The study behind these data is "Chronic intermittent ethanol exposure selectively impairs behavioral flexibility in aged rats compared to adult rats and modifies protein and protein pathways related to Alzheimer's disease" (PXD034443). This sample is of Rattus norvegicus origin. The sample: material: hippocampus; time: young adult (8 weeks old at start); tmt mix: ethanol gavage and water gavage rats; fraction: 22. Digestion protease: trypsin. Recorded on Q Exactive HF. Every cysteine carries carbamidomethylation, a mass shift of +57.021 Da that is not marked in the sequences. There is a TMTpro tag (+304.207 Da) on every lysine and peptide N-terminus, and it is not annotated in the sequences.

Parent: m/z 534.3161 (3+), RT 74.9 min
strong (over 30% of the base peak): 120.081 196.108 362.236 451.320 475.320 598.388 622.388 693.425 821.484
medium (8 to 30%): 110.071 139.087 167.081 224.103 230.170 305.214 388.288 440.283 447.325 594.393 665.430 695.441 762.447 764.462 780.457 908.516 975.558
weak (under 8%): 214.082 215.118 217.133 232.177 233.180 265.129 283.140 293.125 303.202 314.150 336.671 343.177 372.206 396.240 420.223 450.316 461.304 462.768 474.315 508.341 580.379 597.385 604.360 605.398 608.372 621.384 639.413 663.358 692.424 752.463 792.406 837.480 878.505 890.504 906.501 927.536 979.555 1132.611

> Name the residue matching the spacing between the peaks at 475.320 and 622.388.
A residue mass of 147.068, that of phenylalanine (F), matches the observed gap of 147.068.

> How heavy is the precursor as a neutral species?
Take the m/z, subtract 1.00728, multiply what remains by 3, and you get 1599.926 Da.

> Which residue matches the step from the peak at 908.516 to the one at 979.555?
A residue mass of 71.037, that of alanine (A), matches the observed gap of 71.039.

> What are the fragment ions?
immonium F 120.08, int S[Dehydrated]P-CO 139.09, int S[Dehydrated]P 167.08, int SGS[Dehydrated] 214.08, int GS[Dehydrated]P 224.10, cleaved tag 305.21, int S[Dehydrated]PF 314.15, b1 362.24, a2 447.33, y1 451.32, b2 475.32, y2-H2O 580.38, a3 594.39, y2 598.39, b3 622.39, a4 665.43, b4 693.43, y3 695.44, a5 752.46, b5-H2O 762.45, y4 764.46, b5 780.46, y5 821.48, b6 837.48, a7 878.51, y6-H2O 890.50, b7 906.50, y6 908.52, y7 979.56, b9-H2O 1132.61

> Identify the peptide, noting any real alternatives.
GIFASGS[Dehydrated]PFK (probable)

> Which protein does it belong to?
Malic enzyme (Me3, A0A0G2K4C6), residues 517 to 526 (not unique: other genes encoding it, 1).

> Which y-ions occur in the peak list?
y1, y2, y3, y4, y5, y6 and y7.

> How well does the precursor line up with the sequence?
Using the theoretical m/z of 534.3163, one obtains an error of -0.3 ppm.